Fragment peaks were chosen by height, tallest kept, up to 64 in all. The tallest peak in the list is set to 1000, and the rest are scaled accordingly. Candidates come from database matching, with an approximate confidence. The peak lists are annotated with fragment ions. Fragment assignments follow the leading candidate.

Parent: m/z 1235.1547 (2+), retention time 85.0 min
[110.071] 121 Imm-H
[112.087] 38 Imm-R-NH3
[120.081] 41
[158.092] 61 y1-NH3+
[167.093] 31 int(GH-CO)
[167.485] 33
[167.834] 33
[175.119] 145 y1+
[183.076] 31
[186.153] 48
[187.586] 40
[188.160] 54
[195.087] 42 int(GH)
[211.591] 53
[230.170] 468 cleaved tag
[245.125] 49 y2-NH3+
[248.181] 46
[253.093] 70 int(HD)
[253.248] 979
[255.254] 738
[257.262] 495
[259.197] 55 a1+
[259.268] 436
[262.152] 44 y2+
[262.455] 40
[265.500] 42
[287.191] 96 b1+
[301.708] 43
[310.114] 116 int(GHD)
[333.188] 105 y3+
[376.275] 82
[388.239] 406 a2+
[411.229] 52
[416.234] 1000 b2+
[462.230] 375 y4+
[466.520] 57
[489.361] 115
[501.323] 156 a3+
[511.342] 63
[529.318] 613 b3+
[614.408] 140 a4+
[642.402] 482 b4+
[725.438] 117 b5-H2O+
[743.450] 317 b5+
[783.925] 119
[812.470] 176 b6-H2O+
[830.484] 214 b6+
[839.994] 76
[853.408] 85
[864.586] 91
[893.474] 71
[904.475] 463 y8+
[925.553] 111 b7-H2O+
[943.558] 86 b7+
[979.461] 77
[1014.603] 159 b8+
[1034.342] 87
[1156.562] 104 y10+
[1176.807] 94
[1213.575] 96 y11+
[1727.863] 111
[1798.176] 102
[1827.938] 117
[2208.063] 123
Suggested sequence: [TMT6plex]-GEILTSLAELGHDLTLDEASR
How sure: confident
Next best: none found
Modifications: a TMT 6/10/11-plex tag on the N-terminus; Explained intensity: 58%; Backbone bonds with an ion: 15 of 20; Protein: Aminopeptidase (KIW84_051242, A0A9D4WJM1); Taxon: Pisum sativum; Neutral mass: 2468.295 Da

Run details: Species: Lathyrus oleraceus subsp. oleraceus. Experimental condition: material: seed protein isolate. The protease here was trypsin. The instrument used was Q Exactive.